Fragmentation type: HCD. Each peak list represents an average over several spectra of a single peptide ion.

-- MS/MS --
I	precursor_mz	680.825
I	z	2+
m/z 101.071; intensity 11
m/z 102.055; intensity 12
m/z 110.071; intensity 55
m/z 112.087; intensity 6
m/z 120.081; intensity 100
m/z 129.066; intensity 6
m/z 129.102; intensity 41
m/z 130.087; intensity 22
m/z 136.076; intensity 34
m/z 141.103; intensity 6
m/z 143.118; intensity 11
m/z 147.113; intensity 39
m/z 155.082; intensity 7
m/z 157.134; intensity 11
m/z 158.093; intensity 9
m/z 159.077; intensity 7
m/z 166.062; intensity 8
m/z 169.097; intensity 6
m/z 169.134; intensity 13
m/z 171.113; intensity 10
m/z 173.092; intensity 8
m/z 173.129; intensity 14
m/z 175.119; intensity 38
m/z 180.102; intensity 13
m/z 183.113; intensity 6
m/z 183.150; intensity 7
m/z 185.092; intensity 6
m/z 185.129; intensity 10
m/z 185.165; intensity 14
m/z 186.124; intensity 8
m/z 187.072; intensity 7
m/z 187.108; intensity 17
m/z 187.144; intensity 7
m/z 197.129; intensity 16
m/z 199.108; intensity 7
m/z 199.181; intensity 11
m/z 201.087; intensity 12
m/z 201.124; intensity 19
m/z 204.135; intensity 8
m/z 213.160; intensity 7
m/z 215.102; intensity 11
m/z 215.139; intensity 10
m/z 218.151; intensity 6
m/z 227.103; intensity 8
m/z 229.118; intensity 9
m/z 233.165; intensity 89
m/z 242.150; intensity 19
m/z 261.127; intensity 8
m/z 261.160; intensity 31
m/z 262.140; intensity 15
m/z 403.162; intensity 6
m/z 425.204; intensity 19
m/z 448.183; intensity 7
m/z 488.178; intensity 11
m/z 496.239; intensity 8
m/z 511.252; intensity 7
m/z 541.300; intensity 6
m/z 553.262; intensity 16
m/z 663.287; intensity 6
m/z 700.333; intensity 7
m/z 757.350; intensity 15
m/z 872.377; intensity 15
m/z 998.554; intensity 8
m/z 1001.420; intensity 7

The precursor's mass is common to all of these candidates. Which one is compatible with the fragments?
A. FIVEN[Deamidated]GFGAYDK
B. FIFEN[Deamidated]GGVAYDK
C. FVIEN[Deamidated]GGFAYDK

A fits best.

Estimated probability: 99%
Explained peaks: 101.071 [int(GA-CO)], 102.055 [E immonium], 120.081 [F immonium], 129.066 [int(GA)], 129.102 [y_1-H2O], 130.087 [y_1-NH3], 136.076 [Y immonium], 147.113 [y_1], 185.165 [int(IV-CO)], 201.124 [int(VE-CO)], 213.160 [int(IV)], 229.118 [int(VE)], 233.165 [a_2], 261.160 [b_2], 262.140 [y_2], 425.204 [y_3], 496.239 [y_4], 553.262 [y_5], 700.333 [y_6], 757.350 [y_7], 872.377 [y_8], 1001.420 [y_9]